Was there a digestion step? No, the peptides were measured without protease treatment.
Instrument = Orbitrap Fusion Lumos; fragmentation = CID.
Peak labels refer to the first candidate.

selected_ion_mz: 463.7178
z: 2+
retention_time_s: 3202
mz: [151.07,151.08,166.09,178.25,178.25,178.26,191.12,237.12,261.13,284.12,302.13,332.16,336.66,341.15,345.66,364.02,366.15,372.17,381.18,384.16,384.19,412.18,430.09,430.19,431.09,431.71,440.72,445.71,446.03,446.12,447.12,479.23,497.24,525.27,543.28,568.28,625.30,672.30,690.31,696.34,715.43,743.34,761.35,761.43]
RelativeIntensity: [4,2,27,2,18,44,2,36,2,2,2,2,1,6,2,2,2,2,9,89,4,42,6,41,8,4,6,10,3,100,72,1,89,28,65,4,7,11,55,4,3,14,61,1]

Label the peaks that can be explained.
ion	m/z
y(1)	166.09
y(2)	237.12
int. IM(ox)	261.13
b(3)-H2O	284.12
b(3)	302.13
int. AIM(ox)	332.16
b(4)-H2O	341.15
y(3)-H2O	366.15
y(3)	384.16
b(5)-H2O	412.18
b(5)	430.19
y(4)-H2O	479.23
y(4)	497.24
b(6)-H2O	525.27
b(6)	543.28
y(5)	568.28
y(6)	625.30
b(7)-H2O	672.30
b(7)	690.31
y(7)	696.34
b(8)-H2O	743.34
b(8)	761.35

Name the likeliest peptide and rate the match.
ETAGAIM(ox)AF
Estimated confidence: confident, 99%

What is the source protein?
Equilibrative nucleoside transporter 1 (SLC29A1, Q99808), residues 428 to 436.

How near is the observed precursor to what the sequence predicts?
By calculation the m/z is 463.7180, which means an error of -0.5 ppm.

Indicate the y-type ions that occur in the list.
y1, y2, y3, y4, y5, y6 and y7.